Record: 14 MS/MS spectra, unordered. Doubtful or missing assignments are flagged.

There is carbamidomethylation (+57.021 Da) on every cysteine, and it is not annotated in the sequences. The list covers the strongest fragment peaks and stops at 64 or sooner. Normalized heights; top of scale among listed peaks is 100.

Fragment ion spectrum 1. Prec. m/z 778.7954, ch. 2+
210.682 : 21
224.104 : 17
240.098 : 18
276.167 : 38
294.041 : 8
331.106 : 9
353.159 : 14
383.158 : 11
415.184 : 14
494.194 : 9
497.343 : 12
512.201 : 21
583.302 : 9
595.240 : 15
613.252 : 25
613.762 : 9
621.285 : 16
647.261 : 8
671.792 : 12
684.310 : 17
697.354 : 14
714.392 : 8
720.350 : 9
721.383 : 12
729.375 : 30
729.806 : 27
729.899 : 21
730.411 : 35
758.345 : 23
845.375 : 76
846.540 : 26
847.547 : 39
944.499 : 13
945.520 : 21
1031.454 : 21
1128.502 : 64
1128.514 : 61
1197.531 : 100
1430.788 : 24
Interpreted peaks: 276.167 y2 +TR, 621.285 y5 +SEE, 758.345 y6 +H, 845.375 y7 +S, 1031.454 y8 +W, 1128.502 y9 +P, 1197.531 y10-H3PO4, 331.106 b3-H3PO4, 729.806 p-H3PO4²⁺
Possible identities: {"TCS[+79.9663]PWSHSEETR": "very likely"}

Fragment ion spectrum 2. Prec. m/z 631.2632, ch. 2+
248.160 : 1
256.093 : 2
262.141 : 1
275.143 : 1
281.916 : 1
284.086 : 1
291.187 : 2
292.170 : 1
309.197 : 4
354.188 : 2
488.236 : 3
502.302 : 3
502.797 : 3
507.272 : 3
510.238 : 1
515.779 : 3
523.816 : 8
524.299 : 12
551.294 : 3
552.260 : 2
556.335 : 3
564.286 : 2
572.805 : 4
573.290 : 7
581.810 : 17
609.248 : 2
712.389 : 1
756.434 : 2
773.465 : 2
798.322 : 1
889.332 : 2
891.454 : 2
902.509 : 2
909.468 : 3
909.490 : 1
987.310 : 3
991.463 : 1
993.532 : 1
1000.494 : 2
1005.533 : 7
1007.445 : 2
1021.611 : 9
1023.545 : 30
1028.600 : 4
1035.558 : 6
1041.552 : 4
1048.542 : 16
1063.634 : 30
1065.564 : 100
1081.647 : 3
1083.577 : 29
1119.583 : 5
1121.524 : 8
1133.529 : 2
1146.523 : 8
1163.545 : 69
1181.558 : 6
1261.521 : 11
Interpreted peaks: 556.335 y4, 712.389 y6-H3PO4, 1007.445 y9-H3PO4, 354.188 b4-H3PO4, 1261.521 p
Possible identities: {"RGAS[+79.9663]SS[+79.9663]PQRR": "toss-up", "RGAS[+79.9663]S[+79.9663]SPQRR": "long shot", "RGASS[+79.9663]S[+79.9663]PQRR": "long shot"}
Too few site-determining ions to place the modification firmly.

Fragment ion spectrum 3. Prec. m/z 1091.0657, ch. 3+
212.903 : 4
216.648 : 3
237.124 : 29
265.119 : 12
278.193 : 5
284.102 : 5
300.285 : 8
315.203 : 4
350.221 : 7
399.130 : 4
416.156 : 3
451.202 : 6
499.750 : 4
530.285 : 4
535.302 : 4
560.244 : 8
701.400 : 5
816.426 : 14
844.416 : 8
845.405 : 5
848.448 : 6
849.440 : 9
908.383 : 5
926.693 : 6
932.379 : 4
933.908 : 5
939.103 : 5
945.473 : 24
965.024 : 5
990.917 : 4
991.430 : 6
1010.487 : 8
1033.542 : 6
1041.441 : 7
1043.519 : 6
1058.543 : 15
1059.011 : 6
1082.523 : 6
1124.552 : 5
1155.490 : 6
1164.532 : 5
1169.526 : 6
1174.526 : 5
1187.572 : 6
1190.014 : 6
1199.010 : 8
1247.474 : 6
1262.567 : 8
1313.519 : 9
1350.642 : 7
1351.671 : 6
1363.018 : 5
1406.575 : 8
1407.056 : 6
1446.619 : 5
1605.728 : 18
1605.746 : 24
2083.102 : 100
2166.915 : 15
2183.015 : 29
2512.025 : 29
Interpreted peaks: 315.203 y3 +PAK, 701.400 y6 +ETR, 816.426 y7 +D, 945.473 y8 +E, 1058.543 y9 +L, 1187.572 y10 +E, 1350.642 y11 +Y, 265.119 b2 +TY, 451.202 b3 +W, 1605.746 y14-H3PO4, 908.383 y15-NH3²⁺, 990.917 y17-H3PO4²⁺, 2166.915 y19-H3PO4, 1247.474 y21-H3PO4²⁺, 237.124 a2, 416.156 internal WND
Possible identities: {"TYWNDS[+79.9663]CGEDMEAS[+79.9663]DYELEDETRPAK": "near certain"}

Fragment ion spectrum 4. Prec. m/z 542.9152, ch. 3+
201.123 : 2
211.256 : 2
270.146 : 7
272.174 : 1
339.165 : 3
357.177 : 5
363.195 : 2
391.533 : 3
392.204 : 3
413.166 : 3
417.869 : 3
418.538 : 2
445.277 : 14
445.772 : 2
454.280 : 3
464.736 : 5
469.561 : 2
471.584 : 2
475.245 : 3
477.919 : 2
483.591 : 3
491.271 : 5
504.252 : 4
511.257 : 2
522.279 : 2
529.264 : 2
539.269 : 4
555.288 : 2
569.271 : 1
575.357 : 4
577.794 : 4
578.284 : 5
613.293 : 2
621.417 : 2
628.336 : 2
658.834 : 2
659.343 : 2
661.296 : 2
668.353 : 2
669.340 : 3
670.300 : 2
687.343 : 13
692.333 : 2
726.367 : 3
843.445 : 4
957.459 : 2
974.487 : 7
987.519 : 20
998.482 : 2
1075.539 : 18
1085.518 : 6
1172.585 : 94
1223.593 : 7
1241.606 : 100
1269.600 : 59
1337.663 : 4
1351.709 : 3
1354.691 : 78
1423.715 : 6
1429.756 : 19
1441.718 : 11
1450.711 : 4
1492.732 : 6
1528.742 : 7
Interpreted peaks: 687.343 y7, 843.445 y8 +R, 974.487 y9 +M, 1075.539 y10 +T, 1172.585 y11 +P, 670.300 y12²⁺ +S[+79.9663], 669.340 y7-H2O, 957.459 y9-NH3, 529.264 y10-H2O²⁺, 578.284 y11-NH3²⁺, 1241.606 y12-H3PO4, 661.296 y12-H2O²⁺, 1354.691 y13-H3PO4, 1441.718 y14-H3PO4, 270.146 b3-H2O, 357.177 b4-H3PO4, 201.123 internal SL
Possible identities: {"SSLS[+79.9663]PTMRPGTGAER": "very likely"}

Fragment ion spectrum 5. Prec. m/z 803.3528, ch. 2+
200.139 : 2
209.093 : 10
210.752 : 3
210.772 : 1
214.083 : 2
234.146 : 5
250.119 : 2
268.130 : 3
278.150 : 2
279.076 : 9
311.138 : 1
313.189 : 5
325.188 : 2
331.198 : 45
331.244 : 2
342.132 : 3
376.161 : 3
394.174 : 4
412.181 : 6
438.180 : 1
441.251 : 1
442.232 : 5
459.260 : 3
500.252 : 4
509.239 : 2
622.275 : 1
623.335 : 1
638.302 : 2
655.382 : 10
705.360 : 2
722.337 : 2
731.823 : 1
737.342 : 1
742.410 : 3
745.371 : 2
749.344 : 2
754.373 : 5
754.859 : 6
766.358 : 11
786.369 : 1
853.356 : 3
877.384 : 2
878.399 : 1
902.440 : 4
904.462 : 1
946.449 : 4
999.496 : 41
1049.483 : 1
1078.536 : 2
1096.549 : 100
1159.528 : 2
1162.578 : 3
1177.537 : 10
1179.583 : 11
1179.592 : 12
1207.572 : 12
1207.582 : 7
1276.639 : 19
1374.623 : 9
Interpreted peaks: 234.146 y2 +SK, 331.198 y3 +P, 459.260 y4 +Q, 655.382 y6 +PV, 742.410 y7 +S, 902.440 y8 +C, 999.496 y9 +P, 500.252 y9²⁺, 1096.549 y10 +P, 1374.623 y12 +PT[+79.9663], 313.189 y3-H2O, 441.251 y4-H2O, 442.232 y4-NH3, 1078.536 y10-H2O, 1179.583 y11-H3PO4, 1276.639 y12-H3PO4, 214.083 b3-H2O, 311.138 b4-H2O, 412.181 b5-H3PO4, 509.239 b6-H3PO4, 853.356 b9-H3PO4, 1049.483 b11-H3PO4, 1177.537 b12-H3PO4, 754.373 p-H3PO4²⁺, 279.076 internal PT[+79.9663], 325.188 internal PVQ, 638.302 internal PPCSPV
Possible identities: {"GSSPT[+79.9663]PPCSPVQPSK": "very likely"}

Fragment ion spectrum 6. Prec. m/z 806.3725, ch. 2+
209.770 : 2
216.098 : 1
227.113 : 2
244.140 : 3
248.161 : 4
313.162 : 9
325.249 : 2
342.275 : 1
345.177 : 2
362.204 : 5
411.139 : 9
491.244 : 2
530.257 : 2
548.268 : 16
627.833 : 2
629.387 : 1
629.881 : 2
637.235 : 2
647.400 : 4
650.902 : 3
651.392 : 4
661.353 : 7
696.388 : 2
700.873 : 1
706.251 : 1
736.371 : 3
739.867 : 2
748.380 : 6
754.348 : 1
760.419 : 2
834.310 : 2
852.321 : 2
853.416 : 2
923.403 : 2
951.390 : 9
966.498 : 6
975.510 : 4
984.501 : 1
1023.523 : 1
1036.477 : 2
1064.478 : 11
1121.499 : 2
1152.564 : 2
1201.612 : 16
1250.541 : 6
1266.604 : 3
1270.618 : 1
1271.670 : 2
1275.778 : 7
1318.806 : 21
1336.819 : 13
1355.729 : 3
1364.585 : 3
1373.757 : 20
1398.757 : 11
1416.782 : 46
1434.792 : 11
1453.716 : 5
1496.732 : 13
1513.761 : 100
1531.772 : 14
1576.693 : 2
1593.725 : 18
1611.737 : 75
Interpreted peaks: 248.161 y2 +TK, 362.204 y3 +N, 491.244 y4 +E, 548.268 y5 +G, 661.353 y6 +I, 760.419 y7 +V, 975.510 y9 +SQ, 1201.612 y11 +PE, 244.140 b2 +SR, 411.139 b3 +S[+79.9663], 637.235 b5 +PE, 852.321 b7 +SQ, 951.390 b8 +V, 1064.478 b9 +I, 1121.499 b10 +G, 1250.541 b11 +E, 1364.585 b12 +N, 345.177 y3-NH3, 530.257 y5-H2O, 1270.618 y12-H3PO4, 227.113 b2-NH3, 313.162 b3-H3PO4, 706.251 b6-H2O, 754.348 b7-H3PO4, 834.310 b7-H2O, 853.416 b8-H3PO4, 966.498 b9-H3PO4, 1023.523 b10-H3PO4, 1152.564 b11-H3PO4, 1266.604 b12-H3PO4, 923.403 a8, 1036.477 a9, 1611.737 p
Possible identities: {"SRS[+79.9663]PESQVIGENTK": "near certain"}

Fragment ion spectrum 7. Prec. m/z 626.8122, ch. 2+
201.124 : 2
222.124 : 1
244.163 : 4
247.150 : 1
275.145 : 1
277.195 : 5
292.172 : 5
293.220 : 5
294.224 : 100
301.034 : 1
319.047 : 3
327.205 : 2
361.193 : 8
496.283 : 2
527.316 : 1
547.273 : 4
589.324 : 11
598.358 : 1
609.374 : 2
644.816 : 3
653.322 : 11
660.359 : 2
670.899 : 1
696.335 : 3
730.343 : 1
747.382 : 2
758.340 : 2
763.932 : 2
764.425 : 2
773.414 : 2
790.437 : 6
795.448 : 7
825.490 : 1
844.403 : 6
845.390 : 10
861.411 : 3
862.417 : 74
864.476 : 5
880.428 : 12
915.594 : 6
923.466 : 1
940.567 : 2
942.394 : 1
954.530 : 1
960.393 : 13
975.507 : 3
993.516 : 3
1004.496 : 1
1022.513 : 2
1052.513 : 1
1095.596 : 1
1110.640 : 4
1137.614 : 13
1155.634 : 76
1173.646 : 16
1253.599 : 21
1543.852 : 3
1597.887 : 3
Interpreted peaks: 244.163 y2 +PK, 696.335 y6, 923.466 y8 +NL, 1052.513 y9 +E, 201.124 b2 +VT, 327.205 y3-H3PO4, 527.316 y5-H3PO4, 598.358 y6-H3PO4, 825.490 y8-H3PO4, 954.530 y9-H3PO4
Possible identities: {"VTENLASLT[+79.9663]PK": "likely", "VTENLAS[+79.9663]LTPK": "long shot"}
Too few site-determining ions to place the modification firmly.

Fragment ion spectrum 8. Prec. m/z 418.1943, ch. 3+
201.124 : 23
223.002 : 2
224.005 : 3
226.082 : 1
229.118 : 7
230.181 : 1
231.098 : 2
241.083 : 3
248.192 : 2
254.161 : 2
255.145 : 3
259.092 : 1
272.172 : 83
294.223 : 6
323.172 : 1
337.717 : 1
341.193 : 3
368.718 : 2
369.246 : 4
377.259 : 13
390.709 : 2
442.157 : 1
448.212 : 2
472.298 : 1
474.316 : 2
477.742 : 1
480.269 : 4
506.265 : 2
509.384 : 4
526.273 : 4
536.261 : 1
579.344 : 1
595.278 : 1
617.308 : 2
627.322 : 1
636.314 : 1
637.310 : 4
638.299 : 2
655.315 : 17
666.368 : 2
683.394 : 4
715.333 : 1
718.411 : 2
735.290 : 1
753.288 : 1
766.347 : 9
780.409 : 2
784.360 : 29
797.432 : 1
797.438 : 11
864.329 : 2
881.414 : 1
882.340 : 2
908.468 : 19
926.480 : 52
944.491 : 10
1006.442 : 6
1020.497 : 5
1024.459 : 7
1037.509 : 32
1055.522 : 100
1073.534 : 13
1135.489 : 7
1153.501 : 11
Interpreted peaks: 272.172 y2 +PR, 595.278 y4 +RS[+79.9663], 448.212 y7²⁺ +NSV, 1024.459 y8 +E, 1153.501 y9 +E, 229.118 b2 +VE, 254.161 y2-H2O, 255.145 y2-NH3, 341.193 y3-H3PO4, 683.394 y6-H3PO4, 797.438 y7-H3PO4, 926.480 y8-H3PO4, 1006.442 y8-H2O, 1055.522 y9-H3PO4, 1135.489 y9-H2O, 201.124 a2, 231.098 internal EE-CO, 241.083 internal EE-H2O, 259.092 internal EE
Possible identities: {"VEENSVRS[+79.9663]PR": "near certain"}

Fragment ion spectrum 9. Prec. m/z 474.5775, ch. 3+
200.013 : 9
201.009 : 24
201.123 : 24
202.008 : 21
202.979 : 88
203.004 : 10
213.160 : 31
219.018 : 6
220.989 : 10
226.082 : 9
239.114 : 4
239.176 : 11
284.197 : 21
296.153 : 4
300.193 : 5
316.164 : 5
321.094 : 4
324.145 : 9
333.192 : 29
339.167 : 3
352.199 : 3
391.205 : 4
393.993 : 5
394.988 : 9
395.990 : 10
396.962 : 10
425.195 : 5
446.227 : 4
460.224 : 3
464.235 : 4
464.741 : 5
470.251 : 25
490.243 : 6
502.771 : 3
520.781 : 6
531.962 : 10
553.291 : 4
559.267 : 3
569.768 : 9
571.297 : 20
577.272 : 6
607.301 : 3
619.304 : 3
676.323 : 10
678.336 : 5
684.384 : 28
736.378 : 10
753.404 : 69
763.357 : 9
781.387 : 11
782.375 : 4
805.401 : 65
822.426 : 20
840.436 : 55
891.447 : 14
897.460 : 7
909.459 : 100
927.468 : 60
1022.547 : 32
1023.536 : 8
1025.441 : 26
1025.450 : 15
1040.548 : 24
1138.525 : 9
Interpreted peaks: 333.192 y2 +WK, 470.251 y3 +H, 571.297 y4 +T, 684.384 y5 +L, 1025.441 y8 +SSS[+79.9663], 1138.525 y9 +L, 569.768 y9²⁺, 619.304 y10²⁺ +V, 284.197 b3 +LAV, 316.164 y2-NH3, 553.291 y4-H2O, 753.404 y6-H3PO4, 840.436 y7-H3PO4, 927.468 y8-H3PO4, 464.235 y8-H3PO4²⁺, 1040.548 y9-H3PO4, 520.781 y9-H3PO4²⁺, 300.193 internal VLS, 352.199 internal LTH, 425.195 internal THW, 464.741 y8-H3PO4²⁺ 13C
Possible identities: {"LAVLSSS[+79.9663]LTHWK": "very likely", "LAVLSS[+79.9663]SLTHWK": "long shot"}
Too few site-determining ions to place the modification firmly.

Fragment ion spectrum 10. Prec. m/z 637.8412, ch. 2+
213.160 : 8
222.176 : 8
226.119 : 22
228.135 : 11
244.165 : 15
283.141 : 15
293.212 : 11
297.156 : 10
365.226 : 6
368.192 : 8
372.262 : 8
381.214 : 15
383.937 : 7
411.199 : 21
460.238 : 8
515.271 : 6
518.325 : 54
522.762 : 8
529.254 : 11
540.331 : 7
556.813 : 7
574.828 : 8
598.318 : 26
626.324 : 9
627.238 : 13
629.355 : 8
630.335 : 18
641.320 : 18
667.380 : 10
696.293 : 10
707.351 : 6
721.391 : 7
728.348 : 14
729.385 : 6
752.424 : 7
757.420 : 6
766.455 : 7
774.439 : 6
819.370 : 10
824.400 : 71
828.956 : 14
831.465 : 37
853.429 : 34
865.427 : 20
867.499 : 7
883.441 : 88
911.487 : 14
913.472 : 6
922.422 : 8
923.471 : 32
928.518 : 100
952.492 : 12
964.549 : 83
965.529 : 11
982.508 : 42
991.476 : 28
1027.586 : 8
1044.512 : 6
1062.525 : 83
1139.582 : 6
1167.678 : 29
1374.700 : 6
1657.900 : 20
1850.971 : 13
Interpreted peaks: 244.165 y2 +PK, 372.262 y3 +K, 1062.525 y9, 213.160 b2 +VI, 667.380 y6-H3PO4, 766.455 y7-H3PO4, 867.499 y8-H3PO4, 964.549 y9-H3PO4, 1044.512 y9-H2O, 522.762 y9-H2O²⁺
Possible identities: {"VIPTVT[+79.9663]PDKPK": "very likely"}

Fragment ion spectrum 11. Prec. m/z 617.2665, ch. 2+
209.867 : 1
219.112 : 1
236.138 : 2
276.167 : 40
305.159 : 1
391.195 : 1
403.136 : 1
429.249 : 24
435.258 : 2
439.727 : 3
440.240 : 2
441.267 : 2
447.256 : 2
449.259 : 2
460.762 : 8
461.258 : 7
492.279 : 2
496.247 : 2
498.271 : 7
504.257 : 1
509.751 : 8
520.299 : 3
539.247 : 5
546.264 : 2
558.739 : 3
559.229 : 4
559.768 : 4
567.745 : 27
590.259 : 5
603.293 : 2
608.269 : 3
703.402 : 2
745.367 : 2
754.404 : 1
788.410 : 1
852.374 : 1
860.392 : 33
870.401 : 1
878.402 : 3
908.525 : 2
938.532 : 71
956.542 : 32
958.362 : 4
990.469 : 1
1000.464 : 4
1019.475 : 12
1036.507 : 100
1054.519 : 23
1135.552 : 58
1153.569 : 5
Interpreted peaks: 276.167 y2 +TR, 391.195 y3 +D, 958.362 b8, 439.727 y7-H3PO4²⁺, 504.257 y8-H3PO4²⁺, 745.367 b7-H3PO4, 860.392 b8-H3PO4, 608.269 p-H2O²⁺
Possible identities: {"AGETRFT[+79.9663]DTR": "toss-up", "AGET[+79.9663]RFTDTR": "long shot"}
Too few site-determining ions to place the modification firmly.

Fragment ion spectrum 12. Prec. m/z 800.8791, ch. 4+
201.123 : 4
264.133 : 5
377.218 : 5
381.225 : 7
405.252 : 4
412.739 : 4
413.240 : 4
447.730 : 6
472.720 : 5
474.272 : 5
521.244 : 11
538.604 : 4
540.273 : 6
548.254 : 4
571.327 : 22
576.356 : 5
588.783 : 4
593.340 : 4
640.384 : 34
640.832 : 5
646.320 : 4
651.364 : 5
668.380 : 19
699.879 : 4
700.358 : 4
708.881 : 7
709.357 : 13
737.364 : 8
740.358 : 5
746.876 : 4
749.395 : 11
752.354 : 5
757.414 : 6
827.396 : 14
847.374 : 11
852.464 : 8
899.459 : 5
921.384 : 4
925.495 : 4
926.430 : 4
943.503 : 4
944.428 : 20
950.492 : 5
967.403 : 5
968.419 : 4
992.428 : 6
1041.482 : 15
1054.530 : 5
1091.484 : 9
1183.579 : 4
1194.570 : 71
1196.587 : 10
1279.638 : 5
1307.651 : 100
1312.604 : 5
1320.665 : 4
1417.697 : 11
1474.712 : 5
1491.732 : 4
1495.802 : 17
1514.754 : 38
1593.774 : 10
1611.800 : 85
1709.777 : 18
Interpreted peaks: 381.225 y3 +PHK, 847.374 y7, 944.428 y8 +P, 472.720 y8²⁺, 1041.482 y9 +P, 521.244 y9²⁺, 1709.777 y15, 593.340 b5, 950.492 b8 +DEL, 540.273 b9²⁺ +E, 1194.570 b10 +D, 1307.651 b11 +L, 1491.732 b13 +PS, 749.395 y7-H3PO4, 943.503 y9-H3PO4, 1417.697 y13-H3PO4, 709.357 y13-H3PO4²⁺, 1514.754 y14-H3PO4, 1611.800 y15-H3PO4, 588.783 b10-H2O²⁺, 1474.712 b13-NH3, 737.364 b13-H2O²⁺, 405.252 internal PPPL
Possible identities: {"VKEVHDELEDLPSPPPPLS[+79.9663]PPPTTS[+79.9663]PHK": "likely", "VKEVHDELEDLPSPPPPLS[+79.9663]PPPT[+79.9663]TSPHK": "long shot", "VKEVHDELEDLPSPPPPLS[+79.9663]PPPTT[+79.9663]SPHK": "long shot"}
Too few site-determining ions to place the modification firmly.

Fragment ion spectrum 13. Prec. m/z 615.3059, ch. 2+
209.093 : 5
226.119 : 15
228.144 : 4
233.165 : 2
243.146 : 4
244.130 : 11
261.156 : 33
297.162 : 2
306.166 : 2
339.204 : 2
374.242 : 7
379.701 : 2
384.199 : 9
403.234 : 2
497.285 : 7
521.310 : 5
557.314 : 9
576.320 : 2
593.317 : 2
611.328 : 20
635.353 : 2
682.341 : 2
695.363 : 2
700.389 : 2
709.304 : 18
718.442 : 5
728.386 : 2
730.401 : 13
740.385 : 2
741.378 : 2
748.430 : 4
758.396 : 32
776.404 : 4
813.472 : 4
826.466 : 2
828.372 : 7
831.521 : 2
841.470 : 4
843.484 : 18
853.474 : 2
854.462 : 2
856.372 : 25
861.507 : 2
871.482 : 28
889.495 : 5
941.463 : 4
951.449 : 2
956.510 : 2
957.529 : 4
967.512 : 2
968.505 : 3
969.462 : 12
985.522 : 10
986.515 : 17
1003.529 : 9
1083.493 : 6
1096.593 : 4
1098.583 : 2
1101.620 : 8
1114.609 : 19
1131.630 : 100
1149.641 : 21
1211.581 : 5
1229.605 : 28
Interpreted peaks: 261.156 y2 +NK, 374.242 y3 +L, 521.310 y4 +F, 635.353 y5 +N, 748.430 y6 +L, 228.144 b2 +RA, 709.304 b6, 856.372 b7 +F, 969.462 b8 +L, 1083.493 b9 +N, 243.146 y2-H2O, 244.130 y2-NH3, 297.162 b3-H3PO4, 384.199 b4-H3PO4, 497.285 b5-H3PO4, 611.328 b6-H3PO4, 306.166 b6-H3PO4²⁺, 758.396 b7-H3PO4, 379.701 b7-H3PO4²⁺, 871.482 b8-H3PO4, 951.449 b8-H2O, 985.522 b9-H3PO4, 941.463 a8, 1229.605 p
Possible identities: {"RAS[+79.9663]SLNFLNK": "toss-up", "RASS[+79.9663]LNFLNK": "toss-up"}
Too few site-determining ions to place the modification firmly.

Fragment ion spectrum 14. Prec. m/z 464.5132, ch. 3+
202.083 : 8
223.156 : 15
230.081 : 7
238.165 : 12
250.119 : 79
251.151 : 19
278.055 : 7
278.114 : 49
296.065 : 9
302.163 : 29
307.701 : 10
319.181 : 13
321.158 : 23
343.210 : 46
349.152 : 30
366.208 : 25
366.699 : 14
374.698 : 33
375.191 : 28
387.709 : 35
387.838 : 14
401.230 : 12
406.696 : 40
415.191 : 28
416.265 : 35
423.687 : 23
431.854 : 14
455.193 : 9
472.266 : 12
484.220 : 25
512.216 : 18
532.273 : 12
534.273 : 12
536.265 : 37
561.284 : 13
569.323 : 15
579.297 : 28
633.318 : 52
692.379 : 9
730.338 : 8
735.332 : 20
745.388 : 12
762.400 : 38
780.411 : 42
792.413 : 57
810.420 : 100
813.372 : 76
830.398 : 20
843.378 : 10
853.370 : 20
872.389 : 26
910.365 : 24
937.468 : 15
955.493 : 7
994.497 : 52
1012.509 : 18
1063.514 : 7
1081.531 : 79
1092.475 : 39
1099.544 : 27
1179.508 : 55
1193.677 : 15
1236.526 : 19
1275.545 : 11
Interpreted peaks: 343.210 y3 +PAR, 735.332 y6-H2O, 792.413 y7-H3PO4, 872.389 y7-H2O, 955.493 y8-H3PO4, 1012.509 y9-H3PO4, 1092.475 y9-H2O, 1179.508 y10-H3PO4, 1236.526 y11-H3PO4, 431.854 p-H3PO4³⁺
Possible identities: {"GGS[+79.9663]GYHSRS[+79.9663]PAR": "toss-up", "GGSGY[+79.9663]HSRS[+79.9663]PAR": "long shot", "GGSGYHS[+79.9663]RS[+79.9663]PAR": "long shot", "GGS[+79.9663]GYHS[+79.9663]RSPAR": "long shot"}
Too few site-determining ions to place the modification firmly.

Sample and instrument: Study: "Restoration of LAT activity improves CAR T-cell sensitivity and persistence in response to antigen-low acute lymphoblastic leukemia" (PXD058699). Organism of origin: Homo sapiens. Proteolytic enzyme: trypsin. These spectra were measured on Q Exactive HF-X. Charge deconvolution was applied to those fragments whose charge was readable.